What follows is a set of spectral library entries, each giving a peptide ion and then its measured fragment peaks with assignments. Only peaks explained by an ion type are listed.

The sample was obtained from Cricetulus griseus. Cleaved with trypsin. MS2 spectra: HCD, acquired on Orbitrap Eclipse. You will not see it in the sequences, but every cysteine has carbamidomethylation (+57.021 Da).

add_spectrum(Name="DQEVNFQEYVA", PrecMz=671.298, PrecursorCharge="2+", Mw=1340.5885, productMz=[373.135, 244.093, 990.413, 189.123, 733.312, 973.388, 472.202, 519.218, 586.246, 861.369, 390.176, 405.173, 1153.474, 227.067], height=[100, 88, 79, 71, 68, 47, 44, 36, 33, 30, 27, 23, 19, 19], annotation=["b3", "b2", "b8", "y2", "b6", "b8-NH3", "b4", "internal NFQE", "b5", "b7", "internal NFQ", "internal FQE", "b9", "b2-NH3"])
P(correct): 0.99

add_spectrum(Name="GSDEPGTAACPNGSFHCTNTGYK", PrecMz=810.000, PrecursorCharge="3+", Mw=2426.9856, productMz=[1020.437, 1482.639, 242.077, 741.825, 892.872, 245.077, 971.908, 821.837, 260.087, 857.349, 943.396, 361.135, 1011.431, 389.131, 558.233, 843.366, 980.417, 733.317, 398.199, 371.120, 1642.657, 1465.630, 683.335, 813.331, 256.129, 963.401, 327.166, 582.295, 212.103, 1127.500, 217.080], height=[100, 44, 41, 41, 31, 28, 24, 24, 21, 18, 16, 16, 16, 15, 13, 11, 10, 9, 9, 9, 9, 9, 7, 7, 7, 7, 6, 6, 5, 5, 5], annotation=["y19^2+", "y13", "b3-H2O", "y13^2+", "y16^2+", "internal DE", "y18^2+", "y14^2+", "b3", "y15^2+", "y17^2+", "a4", "y19-H2O^2+", "b4", "internal PGTAAC", "y7", "y8", "y13-NH3^2+", "internal PGTAA", "b4-H2O", "y14", "y13-NH3", "y6", "y14-NH3^2+", "internal PGT", "y8-NH3", "internal PGTA", "y5", "internal PN", "y9", "internal DE-CO"])
P(correct): 0.99

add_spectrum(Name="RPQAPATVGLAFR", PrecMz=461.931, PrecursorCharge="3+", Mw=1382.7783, productMz=[563.329, 175.118, 722.393, 621.348, 704.382, 453.258, 393.223, 242.149], height=[100, 54, 49, 34, 32, 32, 29, 19], annotation=["y5", "y1", "b7", "b6", "b7-H2O", "b4", "y3", "internal GLA"])
P(correct): 0.99

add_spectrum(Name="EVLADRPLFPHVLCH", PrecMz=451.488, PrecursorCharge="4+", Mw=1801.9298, productMz=[487.918, 525.947, 525.611, 156.076, 381.688, 201.124, 528.260, 464.240, 316.107, 429.192, 665.322, 762.377, 333.162, 324.191], height=[100, 48, 44, 43, 34, 29, 24, 21, 16, 16, 16, 14, 14, 12], annotation=["y12^3+", "y13^3+ isotope", "y13^3+", "y1", "y6^2+", "a2", "b5", "y11^3+", "y2", "y3", "y5", "y6", "y5^2+", "b3-H2O"])
P(correct): 0.99